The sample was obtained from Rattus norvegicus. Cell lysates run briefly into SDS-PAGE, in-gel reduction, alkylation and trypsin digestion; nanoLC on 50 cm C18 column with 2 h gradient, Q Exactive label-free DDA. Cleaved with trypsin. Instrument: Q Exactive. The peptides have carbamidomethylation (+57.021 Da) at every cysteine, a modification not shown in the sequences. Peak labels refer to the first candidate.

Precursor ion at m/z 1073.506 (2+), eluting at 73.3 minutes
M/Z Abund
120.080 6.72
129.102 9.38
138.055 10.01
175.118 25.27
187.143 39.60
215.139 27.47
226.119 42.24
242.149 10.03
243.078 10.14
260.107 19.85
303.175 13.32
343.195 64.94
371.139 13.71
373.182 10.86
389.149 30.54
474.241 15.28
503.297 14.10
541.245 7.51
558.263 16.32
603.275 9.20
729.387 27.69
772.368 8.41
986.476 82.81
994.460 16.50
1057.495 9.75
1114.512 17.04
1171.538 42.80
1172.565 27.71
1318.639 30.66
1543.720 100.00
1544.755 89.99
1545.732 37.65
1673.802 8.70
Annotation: 175.118 [y1 +R], 303.175 [y2 +Q], 503.297 [y4 +TV], 729.387 [y6 +PE], 986.476 [y8 +PC], 1057.495 [y9 +A], 1114.512 [y10 +G], 1171.538 [y11 +G], 1318.639 [y12 +F], 1543.720 [y14 +PQ], 772.368 [y14 2+], 215.139 [b2 +TI], 343.195 [b3 +Q], 474.241 [b4 +M], 603.275 [b5 +E], 187.143 [a2], 226.119 [int PQ], 242.149 [int IQ], 260.107 [int QM], 371.139 [int QME-H2O], 389.149 [int QME], 558.263 [int PQFGGA], 120.080 [F immonium]
Peptide: TIQMEPQFGGAPCPETVQR
How sure: firm, 99%
Other contenders: nothing close
Modified residues: only the fixed ones
Matched intensity: 75%
Cleavages seen: 13 of 18
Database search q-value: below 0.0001
Precursor neutral mass: 2144.997 Da